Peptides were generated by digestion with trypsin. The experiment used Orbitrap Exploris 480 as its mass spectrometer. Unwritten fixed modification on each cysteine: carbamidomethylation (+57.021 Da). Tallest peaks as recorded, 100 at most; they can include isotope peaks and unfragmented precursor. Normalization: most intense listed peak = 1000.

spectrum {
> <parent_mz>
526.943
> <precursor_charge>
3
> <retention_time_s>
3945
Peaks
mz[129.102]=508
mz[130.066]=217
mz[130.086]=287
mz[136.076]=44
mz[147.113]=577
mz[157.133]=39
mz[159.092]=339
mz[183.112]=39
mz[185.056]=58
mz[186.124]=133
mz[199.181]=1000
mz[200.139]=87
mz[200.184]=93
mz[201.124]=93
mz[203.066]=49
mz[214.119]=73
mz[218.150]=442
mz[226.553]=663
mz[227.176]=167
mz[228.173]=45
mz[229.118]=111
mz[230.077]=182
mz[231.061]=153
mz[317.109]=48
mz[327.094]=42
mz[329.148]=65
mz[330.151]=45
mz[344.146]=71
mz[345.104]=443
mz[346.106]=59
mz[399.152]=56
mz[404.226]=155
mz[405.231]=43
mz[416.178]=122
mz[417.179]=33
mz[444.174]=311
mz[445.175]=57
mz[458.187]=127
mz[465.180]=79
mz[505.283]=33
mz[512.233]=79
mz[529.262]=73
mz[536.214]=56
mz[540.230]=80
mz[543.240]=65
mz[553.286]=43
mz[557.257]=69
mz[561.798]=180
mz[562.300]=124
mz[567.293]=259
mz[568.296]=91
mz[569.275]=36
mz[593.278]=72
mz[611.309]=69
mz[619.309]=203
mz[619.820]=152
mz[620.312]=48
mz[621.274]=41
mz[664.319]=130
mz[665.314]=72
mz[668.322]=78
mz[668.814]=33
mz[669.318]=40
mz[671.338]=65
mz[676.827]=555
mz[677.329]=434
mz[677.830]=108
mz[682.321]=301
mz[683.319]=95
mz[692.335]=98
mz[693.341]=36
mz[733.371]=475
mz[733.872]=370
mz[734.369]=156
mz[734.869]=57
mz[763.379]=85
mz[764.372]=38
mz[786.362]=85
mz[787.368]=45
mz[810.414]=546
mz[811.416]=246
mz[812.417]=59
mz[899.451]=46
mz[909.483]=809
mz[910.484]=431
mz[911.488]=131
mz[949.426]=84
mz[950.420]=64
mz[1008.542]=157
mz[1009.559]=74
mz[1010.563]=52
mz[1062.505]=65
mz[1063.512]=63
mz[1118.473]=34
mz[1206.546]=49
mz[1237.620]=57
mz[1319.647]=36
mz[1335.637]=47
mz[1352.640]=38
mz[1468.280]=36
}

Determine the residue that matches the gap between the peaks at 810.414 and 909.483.
The distance between the peaks is 99.069, which fits the residue mass of valine (V), 99.068.

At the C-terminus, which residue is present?
The residue is lysine (K).

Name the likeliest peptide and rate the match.
ILDDNVVKDYWAK
Confidence: 0.99

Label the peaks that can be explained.
y1+ = 147.113 | y2+ = 218.150 | y3+ = 404.226 | y4+ = 567.293 | y5+ = 682.321 | y6+ = 810.414 | y7+ = 909.483 | y8+ = 1008.542 | y9++ = 561.798 | y10+ = 1237.620 | y10++ = 619.309 | y11+ = 1352.640 | y11++ = 676.827 | y12++ = 733.371 | b2+ = 227.176 | y1-H2O+ = 129.102 | y1-NH3+ = 130.086 | y2-H2O+ = 200.139 | y2-NH3+ = 201.124 | y9-NH3++ = 553.286 | a2+ = 199.181 | internal-NV-CO = 186.124 | internal-DD-CO = 203.066 | internal-NV = 214.119 | internal-LD = 229.118 | internal-DN = 230.077 | internal-DD = 231.061 | internal-DNV = 329.148 | internal-LDD = 344.146 | internal-DDN = 345.104 | internal-DDNV = 444.174 | internal-LDDN = 458.187 | internal-DYWA = 536.214 | Y immonium = 136.076 | W immonium = 159.092 | a2+ 13C = 200.184 | internal-DDN 13C = 346.106 | y3+ 13C = 405.231 | internal-DDNV 13C = 445.175 | y9++ 13C = 562.300 | y4+ 13C = 568.296 | y11++ 13C = 677.329 | y11++ 13C2 = 677.830 | y5+ 13C = 683.319 | y12++ 13C = 733.872 | y12++ 13C2 = 734.369 | y12++ 13C3 = 734.869 | y6+ 13C = 811.416 | y6+ 13C2 = 812.417 | y7+ 13C = 910.484 | y7+ 13C2 = 911.488

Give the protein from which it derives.
Peptide ABC transporter substrate-binding protein (CBS1_06675, A0ABX5QSF3), residues 521 to 533.